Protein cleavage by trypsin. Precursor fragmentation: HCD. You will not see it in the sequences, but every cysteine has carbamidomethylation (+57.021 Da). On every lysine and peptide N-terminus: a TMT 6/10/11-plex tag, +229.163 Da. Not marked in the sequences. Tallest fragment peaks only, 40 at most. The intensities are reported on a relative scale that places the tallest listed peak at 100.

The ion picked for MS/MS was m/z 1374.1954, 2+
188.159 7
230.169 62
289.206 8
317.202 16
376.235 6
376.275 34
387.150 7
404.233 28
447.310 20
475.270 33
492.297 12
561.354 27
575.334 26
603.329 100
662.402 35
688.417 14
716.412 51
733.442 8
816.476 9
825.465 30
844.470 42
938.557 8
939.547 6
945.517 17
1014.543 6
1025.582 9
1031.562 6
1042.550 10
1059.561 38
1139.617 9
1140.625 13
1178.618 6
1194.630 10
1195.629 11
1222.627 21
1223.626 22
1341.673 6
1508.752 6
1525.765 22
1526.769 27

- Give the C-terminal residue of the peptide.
  K (lysine).

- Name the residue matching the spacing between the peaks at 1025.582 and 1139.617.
  The peaks are 114.035 apart, matching asparagine (N) with residue mass 114.043.

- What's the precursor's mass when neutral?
  Subtract 1.00728 from the m/z and multiply the result by 2: 2746.376 Da.

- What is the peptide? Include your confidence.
  SSAQLQTNYPSSDNSLYTNAK
Confidence: 0.99

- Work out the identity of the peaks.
  tag ion = 230.169, a1 = 289.206, b1 = 317.202, a2 = 376.235, y1 = 376.275, internal PSSD = 387.150, b2 = 404.233, y2 = 447.310, b3 = 475.270, y3 = 561.354, a4 = 575.334, b4 = 603.329, y4 = 662.402, a5 = 688.417, b5 = 716.412, a6 = 816.476, y5 = 825.465, b6 = 844.470, y6 = 938.557, b7 = 945.517, y7 = 1025.582, a8 = 1031.562, b8 = 1059.561, y8 = 1139.617, y8 13C = 1140.625, a9 = 1194.630, a9 13C = 1195.629, b9 = 1222.627, b9 13C = 1223.626, y10 = 1341.673, y12-NH3 = 1508.752, y12 = 1525.765, y12 13C = 1526.769

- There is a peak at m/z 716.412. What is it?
  m/z 716.412 represents b5, namely the first 5 residues (SSAQL), charge 1+.